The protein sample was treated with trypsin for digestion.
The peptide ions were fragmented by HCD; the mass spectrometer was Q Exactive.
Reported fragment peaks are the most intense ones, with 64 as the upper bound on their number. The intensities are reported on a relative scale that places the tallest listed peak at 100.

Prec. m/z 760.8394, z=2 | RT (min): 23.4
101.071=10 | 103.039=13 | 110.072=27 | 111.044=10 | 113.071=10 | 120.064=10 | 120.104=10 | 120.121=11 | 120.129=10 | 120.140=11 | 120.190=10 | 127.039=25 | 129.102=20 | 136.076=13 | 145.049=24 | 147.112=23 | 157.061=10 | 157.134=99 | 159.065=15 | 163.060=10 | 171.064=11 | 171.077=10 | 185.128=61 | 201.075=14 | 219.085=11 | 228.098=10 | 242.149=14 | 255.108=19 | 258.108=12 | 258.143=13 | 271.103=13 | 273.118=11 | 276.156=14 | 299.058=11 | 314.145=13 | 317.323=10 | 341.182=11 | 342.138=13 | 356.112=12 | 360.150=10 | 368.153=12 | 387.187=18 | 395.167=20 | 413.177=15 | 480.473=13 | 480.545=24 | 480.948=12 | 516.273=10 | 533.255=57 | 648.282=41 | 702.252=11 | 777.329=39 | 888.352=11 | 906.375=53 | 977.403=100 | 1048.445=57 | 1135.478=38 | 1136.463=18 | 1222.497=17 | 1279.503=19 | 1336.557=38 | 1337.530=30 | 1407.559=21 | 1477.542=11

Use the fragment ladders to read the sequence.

The precursor m/z of 760.8394 at charge 2+ translates to a neutral mass of 1519.664 Da.

Reading the y ions from the C-terminus, with water plus a proton (19.018) as the start:
y1 147.112: +128.094 = K
y2 276.156: +129.044 = E
y(n) 533.255: +257.099 = tentatively A + W, or E + Q, order unknown
y(n) 648.282: +115.027 = D
y(n) 777.329: +129.047 = E
y(n) 906.375: +129.046 = E
y(n) 977.403: +71.028 = A
y(n) 1048.445: +71.042 = A
y(n) 1135.478: +87.033 = S
y(n) 1222.497: +87.019 = S
y(n) 1279.503: +57.006 = G
y(n) 1407.559: +128.056 = tentatively Q, or A + G, order unknown
Going from the last y ion to the whole peptide (MH+): 113.11 = L/I

b ladder as read from the N-terminus, with a proton (1.007) as the base:
b2 185.128: +184.121 = tentatively A + L/I, order unknown
b3 242.149: +57.021 = G

Joining the ladders at b 185.128 and y 1407.559: 71.01 = A

Reading, N- to C-terminus: LAGGSSAAEED<gap 257.099>EK (unresolved stretches are given as masses). L stands for leucine or isoleucine, which have the same mass.

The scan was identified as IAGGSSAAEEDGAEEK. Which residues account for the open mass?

Gap 257.099 -> GAE (257.101)
The whole peptide comes to 1519.664 Da, against 1519.664 measured.

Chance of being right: 0.99
Ions assigned: [(977.403, "y9"), (157.134, "a2"), (185.128, "b2"), (533.255, "y5"), (1048.445, "y10"), (906.375, "y8"), (648.282, "y6"), (777.329, "y7"), (1336.557, "y14"), (1135.478, "y11"), (147.112, "y1"), (1407.559, "y15"), (129.102, "y1-H2O"), (1279.503, "y13"), (387.187, "y3-H2O"), (1222.497, "y12"), (242.149, "b3"), (276.156, "y2"), (258.143, "y2-H2O"), (258.108, "internal-GAE"), (273.118, "internal-AGGS"), (888.352, "y8-H2O")]